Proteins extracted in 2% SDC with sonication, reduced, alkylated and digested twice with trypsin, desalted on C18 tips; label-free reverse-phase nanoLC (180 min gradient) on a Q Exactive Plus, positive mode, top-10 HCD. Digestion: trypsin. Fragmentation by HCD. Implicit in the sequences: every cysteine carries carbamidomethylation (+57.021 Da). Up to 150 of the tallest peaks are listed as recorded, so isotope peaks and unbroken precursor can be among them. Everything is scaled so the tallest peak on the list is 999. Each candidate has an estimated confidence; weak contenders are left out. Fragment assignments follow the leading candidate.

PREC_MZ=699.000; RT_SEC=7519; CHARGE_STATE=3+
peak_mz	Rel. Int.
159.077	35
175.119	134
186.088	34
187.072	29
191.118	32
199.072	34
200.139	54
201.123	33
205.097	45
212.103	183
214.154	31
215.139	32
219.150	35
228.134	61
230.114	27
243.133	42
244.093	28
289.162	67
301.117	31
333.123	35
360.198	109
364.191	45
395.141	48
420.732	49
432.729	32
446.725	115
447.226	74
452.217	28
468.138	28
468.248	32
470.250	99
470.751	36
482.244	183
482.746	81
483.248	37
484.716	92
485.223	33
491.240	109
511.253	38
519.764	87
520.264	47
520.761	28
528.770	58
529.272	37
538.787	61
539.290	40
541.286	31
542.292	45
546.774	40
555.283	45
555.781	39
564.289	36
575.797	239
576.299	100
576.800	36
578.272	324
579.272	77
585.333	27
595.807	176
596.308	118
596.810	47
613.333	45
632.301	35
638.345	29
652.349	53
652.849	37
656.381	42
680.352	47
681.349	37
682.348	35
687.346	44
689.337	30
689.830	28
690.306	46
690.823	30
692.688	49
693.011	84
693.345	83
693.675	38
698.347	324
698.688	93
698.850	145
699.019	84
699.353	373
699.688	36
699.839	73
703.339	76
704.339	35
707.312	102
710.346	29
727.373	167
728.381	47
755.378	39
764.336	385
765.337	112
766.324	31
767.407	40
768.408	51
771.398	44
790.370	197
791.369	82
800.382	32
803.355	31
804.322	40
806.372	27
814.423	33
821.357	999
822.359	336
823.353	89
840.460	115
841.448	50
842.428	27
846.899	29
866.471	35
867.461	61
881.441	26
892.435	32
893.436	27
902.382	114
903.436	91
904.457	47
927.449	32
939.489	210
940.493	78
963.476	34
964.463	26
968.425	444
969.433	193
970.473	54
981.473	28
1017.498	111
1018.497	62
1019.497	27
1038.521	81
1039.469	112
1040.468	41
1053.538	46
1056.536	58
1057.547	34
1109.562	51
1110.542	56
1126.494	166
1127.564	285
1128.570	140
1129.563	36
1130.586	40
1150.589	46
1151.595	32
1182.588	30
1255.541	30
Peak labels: 175.119 -> y1 +R; 289.162 -> y2 +N; 360.198 -> y3 +A; 491.240 -> y4 +M; 578.272 -> y5 +S; 707.312 -> y6 +E; 764.336 -> y7 +G; 821.357 -> y8 +G; 968.425 -> y9 +F; 484.716 -> y9^2; 1039.469 -> y10 +A; 1126.494 -> y11 +S; 1255.541 -> y12 +E; 542.292 -> b5; 613.333 -> b6 +A; 727.373 -> b7 +N; 364.191 -> b7^2; 840.460 -> b8 +L; 420.732 -> b8^2; 1056.536 -> b10 +ES; 528.770 -> b10^2; 1127.564 -> b11 +A; 564.289 -> b11^2; 803.355 -> y8-H2O; 710.346 -> b7-NH3; 1038.521 -> b10-H2O; 519.764 -> b10-H2O^2; 1109.562 -> b11-H2O; 1110.542 -> b11-NH3; 555.283 -> b11-H2O^2; 585.333 -> a6; 159.077 -> int. SA; 186.088 -> int. AN; 187.072 -> int. GE; 200.139 -> int. NL-CO; 205.097 -> int. FG; 212.103 -> int. TQ-H2O; 215.139 -> int. LE-CO; 228.134 -> int. NL; 230.114 -> int. TQ; 243.133 -> int. LE; 244.093 -> int. GGE; 520.264 -> b10-H2O^2 13C; 520.761 -> b10-H2O^2 13C2; 529.272 -> b10^2 13C; 555.781 -> b11-H2O^2 13C; 579.272 -> y5 13C; 728.381 -> b7 13C; 765.337 -> y7 13C; 822.359 -> y8 13C; 969.433 -> y9 13C; 1040.468 -> y10 13C; 1057.547 -> b10 13C; 1128.570 -> b11 13C
Proposed peptide: KPSTQANLESAFGGESMANR, probability 0.99
Modifications: none; Elemental formula: C86H139N27O32S; Monoisotopic mass: 2093.9800 Da; Bond coverage: 15 of 19; Cleavage: one end was not made by the enzyme